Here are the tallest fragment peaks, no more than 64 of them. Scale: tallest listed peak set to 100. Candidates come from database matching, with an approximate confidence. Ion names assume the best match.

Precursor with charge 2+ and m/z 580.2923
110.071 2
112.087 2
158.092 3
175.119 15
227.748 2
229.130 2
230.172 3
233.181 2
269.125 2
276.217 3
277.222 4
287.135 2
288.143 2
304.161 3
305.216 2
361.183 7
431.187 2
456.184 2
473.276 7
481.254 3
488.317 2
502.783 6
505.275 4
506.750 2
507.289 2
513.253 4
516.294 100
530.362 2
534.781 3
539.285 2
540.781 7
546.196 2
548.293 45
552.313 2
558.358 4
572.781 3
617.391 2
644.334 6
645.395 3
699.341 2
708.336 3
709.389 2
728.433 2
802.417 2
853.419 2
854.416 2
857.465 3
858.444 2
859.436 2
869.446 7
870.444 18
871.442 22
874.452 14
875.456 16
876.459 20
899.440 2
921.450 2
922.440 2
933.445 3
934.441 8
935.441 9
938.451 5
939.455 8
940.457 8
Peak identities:
175.119: y1
304.161: y2
708.336: y6
709.389: b4
158.092: y1-NH3
287.135: y2-NH3
644.334: y6-CH4SO
558.358: b3-CH4SO
548.293: prec-CH4SO^2
112.087: imm(R-NH3)
305.216: tag ion
Possible sequences:
1. [TMTpro]-M[Oxidation]GLSM[Oxidation]ER | very likely
Elemental formula: C40[13C]7H83N11[15N]2O16S2
Bonds covered: 4 of 6
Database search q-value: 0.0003
Source protein: Heterogeneous nuclear ribonucleoprotein M (HNRNPM, P52272)
Protein positions: 525-531
Species: Homo sapiens
Stretches of unproven order: G2-S4

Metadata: Species of origin: Homo sapiens. Sample details: material: cells. The sample was digested using trypsin. Note that fragmentation was by HCD.